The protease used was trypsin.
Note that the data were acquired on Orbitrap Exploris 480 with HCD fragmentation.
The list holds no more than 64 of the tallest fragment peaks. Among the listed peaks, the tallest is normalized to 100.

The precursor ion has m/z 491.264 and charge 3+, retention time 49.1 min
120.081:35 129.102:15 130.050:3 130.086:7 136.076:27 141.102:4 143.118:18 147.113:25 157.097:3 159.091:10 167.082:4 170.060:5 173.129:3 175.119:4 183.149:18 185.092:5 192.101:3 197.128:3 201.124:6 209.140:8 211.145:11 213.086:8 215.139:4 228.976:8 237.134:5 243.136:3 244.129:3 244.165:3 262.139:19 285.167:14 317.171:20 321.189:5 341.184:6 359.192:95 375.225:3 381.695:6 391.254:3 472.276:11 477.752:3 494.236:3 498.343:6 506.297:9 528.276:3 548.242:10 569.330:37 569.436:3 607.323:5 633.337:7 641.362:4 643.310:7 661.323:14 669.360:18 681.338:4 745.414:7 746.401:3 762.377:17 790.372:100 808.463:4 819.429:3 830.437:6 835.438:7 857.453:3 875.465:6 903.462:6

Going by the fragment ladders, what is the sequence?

Precursor m/z 491.264, charge 3+, neutral mass 1470.770 Da.

We read the y series from the C-terminus, starting from water plus a proton (19.018):
y1 147.113: +128.095 = K
y2 262.139: +115.026 = D
y3 359.192: +97.053 = P
y4 472.276: +113.084 = L/I
y5 569.330: +97.054 = P
Between the last y ion and the whole peptide (MH+): 902.45 = a gap, not read here

b series | from N-terminus | start H+ (1.007):
b? 548.242: +547.235 = a gap, not read here
b? 661.323: +113.081 = L/I
b? 790.372: +129.049 = E
b? 903.462: +113.090 = L/I

These steps get as far as <547.235>LELPLPDK, leaving the gaps open. I and L are not distinguished.

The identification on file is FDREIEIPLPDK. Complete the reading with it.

FDRE weighs 547.239, for the gap of 547.235.
Peptide mass: 1470.772 Da (calculated).

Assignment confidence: very strong, 99%
Peak assignments:
* 120.081 = F immonium
* 129.102 = y(1)-H2O+
* 130.086 = y(1)-NH3+
* 147.113 = y(1)+
* 183.149 = int(IP-CO)
* 185.092 = int(PD-CO)
* 211.145 = int(IP)
* 213.086 = int(PD)
* 215.139 = int(EI-CO)
* 243.136 = int(EI)
* 244.129 = y(2)-H2O+
* 262.139 = y(2)+
* 285.167 = y(5)++
* 341.184 = y(3)-H2O+
* 359.192 = y(3)+
* 472.276 = y(4)+
* 528.276 = int(REIE)
* 548.242 = b(4)+
* 569.330 = y(5)+
* 633.337 = a(5)+
* 643.310 = b(5)-H2O+
* 661.323 = b(5)+
* 762.377 = a(6)+
* 790.372 = b(6)+
* 875.465 = a(7)+
* 903.462 = b(7)+